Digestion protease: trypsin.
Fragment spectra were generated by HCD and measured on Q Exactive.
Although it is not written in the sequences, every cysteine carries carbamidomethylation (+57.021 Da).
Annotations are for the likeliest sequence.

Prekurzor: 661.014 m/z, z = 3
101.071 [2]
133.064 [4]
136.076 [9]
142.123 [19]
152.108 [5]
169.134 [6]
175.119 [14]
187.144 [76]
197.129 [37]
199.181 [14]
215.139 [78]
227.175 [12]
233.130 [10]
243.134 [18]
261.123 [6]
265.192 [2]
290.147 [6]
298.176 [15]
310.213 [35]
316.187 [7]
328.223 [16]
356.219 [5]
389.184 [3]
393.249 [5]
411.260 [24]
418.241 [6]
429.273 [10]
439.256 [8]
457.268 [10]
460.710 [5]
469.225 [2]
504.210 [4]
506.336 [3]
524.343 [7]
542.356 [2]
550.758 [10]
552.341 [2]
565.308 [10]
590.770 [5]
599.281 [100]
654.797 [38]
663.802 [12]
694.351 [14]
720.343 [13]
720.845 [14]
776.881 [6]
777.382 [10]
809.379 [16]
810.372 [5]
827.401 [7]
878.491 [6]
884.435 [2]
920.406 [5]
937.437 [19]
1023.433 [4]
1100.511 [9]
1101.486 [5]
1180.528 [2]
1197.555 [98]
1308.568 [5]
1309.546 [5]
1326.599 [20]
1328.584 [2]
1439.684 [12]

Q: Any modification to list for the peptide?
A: No, there is none to report.

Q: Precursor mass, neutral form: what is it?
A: 1980.020 Da [(m/z − 1.00728) × 3].

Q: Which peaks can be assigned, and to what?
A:
y1	175.119
y2	290.147
y3	418.241
y4	565.308
y5	694.351
y6	809.379
y7	937.437
y7²⁺	469.225
y8	1100.511
y8²⁺	550.758
y9	1197.555
y9²⁺	599.281
y10	1326.599
y10²⁺	663.802
y11	1439.684
y11²⁺	720.343
y12²⁺	776.881
b2	215.139
b3	328.223
b4	429.273
b5	542.356
y7-NH3	920.406
y7-NH3²⁺	460.710
y9-NH3	1180.528
y9-NH3²⁺	590.770
y10-H2O²⁺	654.797
b2-H2O	197.129
b3-H2O	310.213
b4-H2O	411.260
b5-H2O	524.343
a2	187.144
internal IL-CO	199.181
internal IL	227.175
internal PY-CO	233.130
internal LE	243.134
internal PY	261.123
internal TLT-H2O	298.176
internal TLT	316.187
internal ILE	356.219
internal PYQ	389.184
internal TILE	457.268
internal PYQD	504.210
immonium Q	101.071
immonium Y	136.076
y11²⁺ M+1	720.845
y12²⁺ M+1	777.382

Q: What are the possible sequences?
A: ITLTILEPYQDEFKDR [0.99]

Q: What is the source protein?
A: SEA domain-containing protein (ANN_05397, A0ABQ8TCW4), residues 333 to 348.

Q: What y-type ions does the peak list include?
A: y1, y2, y3, y4, y5, y6, y7, y8, y9, y10, y11 and y12.